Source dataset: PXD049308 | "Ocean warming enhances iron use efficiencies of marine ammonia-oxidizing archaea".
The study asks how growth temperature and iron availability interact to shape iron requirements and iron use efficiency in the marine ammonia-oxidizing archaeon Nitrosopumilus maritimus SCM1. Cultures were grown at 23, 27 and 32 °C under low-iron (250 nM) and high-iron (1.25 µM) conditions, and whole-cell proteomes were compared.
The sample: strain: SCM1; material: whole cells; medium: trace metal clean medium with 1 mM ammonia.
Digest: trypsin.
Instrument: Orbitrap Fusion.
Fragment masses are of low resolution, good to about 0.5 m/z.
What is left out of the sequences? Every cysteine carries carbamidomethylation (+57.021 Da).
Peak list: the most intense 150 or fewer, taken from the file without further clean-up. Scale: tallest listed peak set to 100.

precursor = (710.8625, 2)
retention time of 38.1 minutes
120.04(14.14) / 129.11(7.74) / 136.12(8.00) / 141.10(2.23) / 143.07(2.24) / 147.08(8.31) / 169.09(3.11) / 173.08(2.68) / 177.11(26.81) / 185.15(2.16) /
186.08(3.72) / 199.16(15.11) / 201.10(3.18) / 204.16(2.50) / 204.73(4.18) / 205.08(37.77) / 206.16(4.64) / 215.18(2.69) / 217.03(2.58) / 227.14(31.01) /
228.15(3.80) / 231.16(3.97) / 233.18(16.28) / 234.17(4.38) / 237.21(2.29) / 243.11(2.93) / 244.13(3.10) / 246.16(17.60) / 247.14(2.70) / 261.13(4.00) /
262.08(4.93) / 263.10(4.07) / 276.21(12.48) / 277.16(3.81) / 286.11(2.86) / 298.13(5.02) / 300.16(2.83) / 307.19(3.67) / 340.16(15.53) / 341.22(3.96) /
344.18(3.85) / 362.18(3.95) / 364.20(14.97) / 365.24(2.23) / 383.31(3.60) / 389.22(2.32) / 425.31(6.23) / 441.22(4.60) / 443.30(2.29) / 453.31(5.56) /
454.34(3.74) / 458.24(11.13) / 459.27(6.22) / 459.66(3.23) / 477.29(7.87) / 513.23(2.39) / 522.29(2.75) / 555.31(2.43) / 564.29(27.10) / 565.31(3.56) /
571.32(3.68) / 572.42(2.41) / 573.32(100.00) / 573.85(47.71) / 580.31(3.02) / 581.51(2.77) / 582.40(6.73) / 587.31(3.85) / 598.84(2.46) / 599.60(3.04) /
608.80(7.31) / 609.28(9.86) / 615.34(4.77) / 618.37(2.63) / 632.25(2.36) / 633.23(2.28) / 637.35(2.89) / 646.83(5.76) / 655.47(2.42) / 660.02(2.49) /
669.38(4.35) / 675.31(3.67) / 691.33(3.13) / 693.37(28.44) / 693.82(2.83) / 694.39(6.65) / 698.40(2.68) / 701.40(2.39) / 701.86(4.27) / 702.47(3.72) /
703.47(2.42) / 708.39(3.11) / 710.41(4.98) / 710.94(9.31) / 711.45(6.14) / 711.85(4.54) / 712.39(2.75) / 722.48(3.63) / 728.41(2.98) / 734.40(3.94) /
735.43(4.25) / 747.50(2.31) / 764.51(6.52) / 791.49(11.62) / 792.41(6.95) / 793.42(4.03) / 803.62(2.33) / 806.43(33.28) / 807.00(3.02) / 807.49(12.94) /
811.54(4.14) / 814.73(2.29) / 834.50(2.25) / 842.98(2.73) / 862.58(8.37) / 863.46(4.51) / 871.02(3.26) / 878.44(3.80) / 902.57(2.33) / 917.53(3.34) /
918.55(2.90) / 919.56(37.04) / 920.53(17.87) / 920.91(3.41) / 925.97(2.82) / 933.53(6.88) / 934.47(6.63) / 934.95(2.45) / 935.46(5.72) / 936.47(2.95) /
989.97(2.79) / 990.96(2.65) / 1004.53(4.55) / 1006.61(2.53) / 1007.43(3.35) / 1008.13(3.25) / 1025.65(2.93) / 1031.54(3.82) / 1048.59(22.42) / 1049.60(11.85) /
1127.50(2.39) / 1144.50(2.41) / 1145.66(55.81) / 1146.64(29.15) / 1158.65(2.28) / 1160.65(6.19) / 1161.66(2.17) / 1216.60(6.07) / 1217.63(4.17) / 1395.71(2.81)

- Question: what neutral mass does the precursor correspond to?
  The expression (m/z − 1.00728) × 2 evaluates to 1419.710 Da.

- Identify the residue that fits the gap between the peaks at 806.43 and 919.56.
  The gap is 113.13, which matches leucine or isoleucine (L/I), residue mass 113.08.

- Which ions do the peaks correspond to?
  - y10++, 573.32
- y10, 1145.66
- b2, 205.08
- y8, 919.56
- y7, 806.43
- y10 isotope, 1146.64
- y6, 693.37
- y5, 564.29
- a2, 177.11
- y9, 1048.59
- y8 isotope, 920.53
- y3, 364.20
- imm F, 120.04
- b3, 276.21
- y9 isotope, 1049.60
- y11++, 609.28
- y1, 147.08
- y4, 477.29
- y1-H2O, 129.11
- y11, 1216.60
- b6, 615.34
- y11 isotope, 1217.63
- y9-NH3, 1031.54
- y2, 307.19
- y6-H2O, 675.31
- y5 isotope, 565.31
- b7, 728.41
- y3 isotope, 365.24

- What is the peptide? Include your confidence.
  * GFAPELLESIGCK | firm

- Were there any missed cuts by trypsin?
  None present.

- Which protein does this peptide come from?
  Phosphoglucomutase/phosphomannomutase alpha/beta/alpha domain I (Nmar_1447, A9A3T1), residues 167 to 179.

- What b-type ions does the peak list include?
  b2, b3, b6 and b7.